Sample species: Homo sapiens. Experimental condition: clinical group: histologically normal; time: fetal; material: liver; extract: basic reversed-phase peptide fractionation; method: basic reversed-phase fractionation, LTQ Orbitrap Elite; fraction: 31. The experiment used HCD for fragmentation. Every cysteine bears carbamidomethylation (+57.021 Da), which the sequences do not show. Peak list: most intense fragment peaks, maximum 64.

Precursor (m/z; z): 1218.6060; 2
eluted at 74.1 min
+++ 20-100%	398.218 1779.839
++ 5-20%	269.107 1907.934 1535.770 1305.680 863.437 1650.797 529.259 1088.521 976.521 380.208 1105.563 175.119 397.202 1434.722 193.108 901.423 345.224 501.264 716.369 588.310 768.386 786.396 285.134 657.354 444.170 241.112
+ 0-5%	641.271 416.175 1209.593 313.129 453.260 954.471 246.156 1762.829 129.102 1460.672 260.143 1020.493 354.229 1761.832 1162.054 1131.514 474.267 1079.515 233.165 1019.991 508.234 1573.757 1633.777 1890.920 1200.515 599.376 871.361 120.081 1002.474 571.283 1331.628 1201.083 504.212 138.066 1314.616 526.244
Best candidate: LFHMKEDTESLEIFQNEVAR
Probability: 0.99
Modified residues: none
Formula: C107H166N28O35S
Calculated mass: 2435.1791 Da
Mass error: +7.5 ppm
Intensity explained: 91%
Organism: Homo sapiens
Peak identities: 120.081 (imm. F); 175.119 (y1); 233.165 (a2); 241.112 (internal HM-CO); 246.156 (y2); 260.143 (internal MK); 269.107 (internal HM); 285.134 (internal FH); 345.224 (y3); 380.208 (b3-H2O); 397.202 (internal HMK); 398.218 (b3); 416.175 (internal FHM); 474.267 (y4); 501.264 (a4); 504.212 (internal MKED); 526.244 (internal HMKE); 529.259 (b4); 571.283 (y5-NH3); 588.310 (y5); 657.354 (b5); 716.369 (y6); 768.386 (y13^2+); 786.396 (b6); 863.437 (y7); 901.423 (b7); 954.471 (y16^2+); 976.521 (y8); 1002.474 (b8); 1019.991 (y17^2+); 1020.493 (y17^2+ isotope); 1079.515 (y18-H2O^2+); 1088.521 (y18^2+); 1105.563 (y9); 1131.514 (b9); 1162.054 (y19^2+); 1209.593 (precursor-H2O^2+); 1305.680 (y11); 1331.628 (b11); 1434.722 (y12); 1460.672 (b12); 1535.770 (y13); 1573.757 (b13); 1633.777 (y14-NH3); 1650.797 (y14); 1761.832 (y15-H2O); 1762.829 (y15-H2O isotope); 1779.839 (y15); 1890.920 (y16-NH3); 1907.934 (y16)